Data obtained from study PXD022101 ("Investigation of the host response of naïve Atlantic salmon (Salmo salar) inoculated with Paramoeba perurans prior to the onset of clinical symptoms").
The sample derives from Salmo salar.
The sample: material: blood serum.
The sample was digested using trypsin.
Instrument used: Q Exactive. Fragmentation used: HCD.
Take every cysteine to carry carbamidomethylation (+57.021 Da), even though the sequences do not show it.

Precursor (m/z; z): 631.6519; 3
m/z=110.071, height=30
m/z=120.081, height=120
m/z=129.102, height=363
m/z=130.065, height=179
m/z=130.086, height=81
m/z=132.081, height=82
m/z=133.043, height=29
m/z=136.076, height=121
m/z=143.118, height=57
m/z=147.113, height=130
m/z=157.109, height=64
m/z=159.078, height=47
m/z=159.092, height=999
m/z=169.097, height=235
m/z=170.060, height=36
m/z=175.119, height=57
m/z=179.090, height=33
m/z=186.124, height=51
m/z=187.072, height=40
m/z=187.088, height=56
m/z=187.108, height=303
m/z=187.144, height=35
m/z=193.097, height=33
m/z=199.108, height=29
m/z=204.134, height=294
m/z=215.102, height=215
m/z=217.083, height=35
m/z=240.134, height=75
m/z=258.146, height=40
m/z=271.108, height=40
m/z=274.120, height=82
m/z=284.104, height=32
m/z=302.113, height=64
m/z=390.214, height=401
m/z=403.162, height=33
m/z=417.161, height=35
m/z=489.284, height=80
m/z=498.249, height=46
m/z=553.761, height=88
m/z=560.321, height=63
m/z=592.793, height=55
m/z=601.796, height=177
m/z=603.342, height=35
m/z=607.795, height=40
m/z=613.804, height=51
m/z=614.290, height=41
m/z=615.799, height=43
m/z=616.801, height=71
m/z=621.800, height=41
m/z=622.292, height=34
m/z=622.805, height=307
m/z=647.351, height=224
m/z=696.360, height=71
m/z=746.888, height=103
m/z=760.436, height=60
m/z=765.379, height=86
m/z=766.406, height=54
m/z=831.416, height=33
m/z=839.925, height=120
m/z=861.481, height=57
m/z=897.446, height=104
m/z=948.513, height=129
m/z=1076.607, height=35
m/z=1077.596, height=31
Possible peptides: {"VDWTDAEKSTISAVWGK": "99%"}
Mods: none | Elemental formula: C85H129N21O28 | Calculated mass: 1891.9316 Da | Precursor error: +1.2 ppm | Intensity explained: 64% | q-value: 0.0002 | Precursor neutral mass: 1891.934 Da | Stretches of unproven order: D5-E7
Identified fragments: [(147.113, "y1 +K"), (204.134, "y2 +G"), (390.214, "y3 +W"), (489.284, "y4 +V"), (560.321, "y5 +A"), (647.351, "y6 +S"), (760.436, "y7 +I"), (861.481, "y8 +T"), (948.513, "y9 +S"), (1076.607, "y10 +K"), (696.360, "y13++ +DAE"), (746.888, "y14++ +T"), (839.925, "y15++ +W"), (897.446, "y16++ +D"), (215.102, "b2 +VD"), (129.102, "y1-H2O"), (130.086, "y1-NH3"), (186.124, "y2-H2O"), (831.416, "y15-NH3++"), (187.108, "a2"), (159.078, "int. SA"), (187.072, "int. DA"), (217.083, "int. TD"), (240.134, "int. EK-H2O"), (258.146, "int. EK"), (274.120, "int. DW-CO"), (302.113, "int. DW"), (403.162, "int. DWT"), (417.161, "int. TDAE"), (159.092, "imm. W")]